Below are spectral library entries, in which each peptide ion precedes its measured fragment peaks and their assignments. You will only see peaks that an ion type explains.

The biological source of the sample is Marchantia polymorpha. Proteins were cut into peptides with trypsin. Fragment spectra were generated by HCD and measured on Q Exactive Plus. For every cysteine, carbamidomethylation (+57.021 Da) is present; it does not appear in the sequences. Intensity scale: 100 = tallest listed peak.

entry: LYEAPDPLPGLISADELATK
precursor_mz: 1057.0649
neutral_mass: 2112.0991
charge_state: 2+
peaks:
  - [129.1019, 3, "y1-H2O"]
  - [136.0750, 15, "imm. Y"]
  - [147.1123, 6, "y1"]
  - [183.1485, 9, "int(PL-CO)"]
  - [201.0864, 7, "int(EA)"]
  - [211.1431, 9, "int(PL)"]
  - [213.0860, 20, "int(PD)"]
  - [248.1594, 7, "y2"]
  - [249.1588, 52, "a2"]
  - [277.1536, 56, "b2"]
  - [284.1228, 5, "int(APD)"]
  - [293.1118, 5, "int(YE)"]
  - [310.1379, 11, "int(PDP)"]
  - [319.1957, 6, "y3"]
  - [364.1486, 14, "int(YEA)"]
  - [381.2465, 3, "int(LPGL)"]
  - [406.1959, 41, "b3"]
  - [413.1632, 4, "int(EAPD)"]
  - [423.2220, 26, "int(PDPL)"]
  - [432.2793, 4, "y4"]
  - [449.2372, 3, "a4"]
  - [477.2329, 23, "b4"]
  - [520.2770, 3, "int(PDPLP)"]
  - [561.3229, 5, "y5"]
  - [607.8332, 20, "y12²⁺"]
  - [676.3456, 4, "y6"]
  - [712.9004, 11, "y14²⁺"]
  - [747.3793, 4, "y7"]
  - [818.9401, 35, "y16²⁺"]
  - [834.4172, 17, "y8"]
  - [854.4594, 19, "y17²⁺"]
  - [899.4461, 11, "b8"]
  - [947.5051, 11, "y9"]
  - [1117.6105, 6, "y11"]
  - [1214.6578, 100, "y12"]
  - [1424.7961, 42, "y14"]
  - [1539.8292, 6, "y15"]
  - [1636.8767, 41, "y16"]
Estimated confidence: high

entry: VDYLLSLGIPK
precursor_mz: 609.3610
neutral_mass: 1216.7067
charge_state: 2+
peaks:
  - [129.1021, 19, "y1-H2O"]
  - [130.0862, 5, "y1-NH3"]
  - [136.0754, 100, "imm. Y"]
  - [147.1124, 13, "y1"]
  - [173.1280, 7, "int(LS-CO)"]
  - [187.1074, 23, "a2"]
  - [201.1232, 7, "int(LS)"]
  - [215.1017, 24, "b2"]
  - [226.1551, 11, "y2-H2O"]
  - [227.1748, 4, "int(LL)"]
  - [244.1647, 87, "y2"]
  - [249.1588, 22, "int(YL-CO)"]
  - [258.1452, 5, "int(SLG)"]
  - [277.1534, 14, "int(YL)"]
  - [279.0968, 8, "int(DY)"]
  - [284.1942, 4, "int(LGI)"]
  - [357.2475, 5, "y3"]
  - [371.2295, 14, "int(LSLG)"]
  - [378.1645, 29, "b3"]
  - [392.1805, 9, "int(DYL)"]
  - [414.2696, 7, "y4"]
  - [463.2504, 9, "a4"]
  - [491.2469, 6, "b4"]
  - [527.3560, 4, "y5"]
  - [614.3855, 29, "y6"]
  - [727.4683, 50, "y7"]
  - [840.5545, 21, "y8"]
  - [1003.6175, 16, "y9"]
  - [1118.6353, 13, "y10"]
Estimated confidence: very high